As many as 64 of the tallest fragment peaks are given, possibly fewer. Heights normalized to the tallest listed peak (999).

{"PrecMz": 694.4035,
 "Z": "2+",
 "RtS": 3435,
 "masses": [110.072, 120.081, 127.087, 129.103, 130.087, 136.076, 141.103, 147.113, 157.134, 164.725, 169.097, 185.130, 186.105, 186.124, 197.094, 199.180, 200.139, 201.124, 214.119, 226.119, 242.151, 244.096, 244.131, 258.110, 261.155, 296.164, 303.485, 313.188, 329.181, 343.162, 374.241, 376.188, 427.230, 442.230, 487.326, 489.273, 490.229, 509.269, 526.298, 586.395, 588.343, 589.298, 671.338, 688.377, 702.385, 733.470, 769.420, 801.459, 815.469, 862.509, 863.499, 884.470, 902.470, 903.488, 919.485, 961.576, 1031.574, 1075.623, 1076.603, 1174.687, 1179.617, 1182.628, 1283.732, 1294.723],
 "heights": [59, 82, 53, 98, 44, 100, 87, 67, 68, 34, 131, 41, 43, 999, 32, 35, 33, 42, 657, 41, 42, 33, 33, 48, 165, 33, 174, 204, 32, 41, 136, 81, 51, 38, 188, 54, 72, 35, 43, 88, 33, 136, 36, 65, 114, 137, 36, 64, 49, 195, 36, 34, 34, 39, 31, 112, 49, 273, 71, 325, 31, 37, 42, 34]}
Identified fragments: 147.113 y1, 261.155 y2, 374.241 y3, 487.326 y4, 586.395 y5, 733.470 y6, 862.509 y7, 961.576 y8, 1075.623 y9, 1174.687 y10, 214.119 b2, 313.188 b3, 427.230 b4, 526.298 b5, 129.103 y1-H2O, 130.087 y1-NH3, 244.131 y2-NH3, 197.094 b2-NH3, 296.164 b3-NH3, 509.269 b5-NH3, 186.124 a2, 343.162 NVE internal, 376.188 VEF internal, 442.230 VNVE internal, 489.273 EFVL internal, 490.229 NVEF internal, 120.081 imm(F)
Possible identities:
- NVVNVEFVLINK - almost certain
Formula: C64H106N16O18
Precursor mass error: +3.8 ppm
Intensity explained: 67%
Bond coverage: 10 of 11
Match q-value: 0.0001
Protein match: Granny smith, isoform F (grsm, A0A0C4FEI8)
Residues: 284-295
Taxon: Drosophila melanogaster
Precursor neutral mass: 1386.792 Da
Residues the ladder does not order: N1-V2

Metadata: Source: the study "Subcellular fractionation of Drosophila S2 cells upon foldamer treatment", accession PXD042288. The origin of the sample is Drosophila melanogaster. Proteins were digested with trypsin. Instrument: Q Exactive HF; fragmentation: HCD.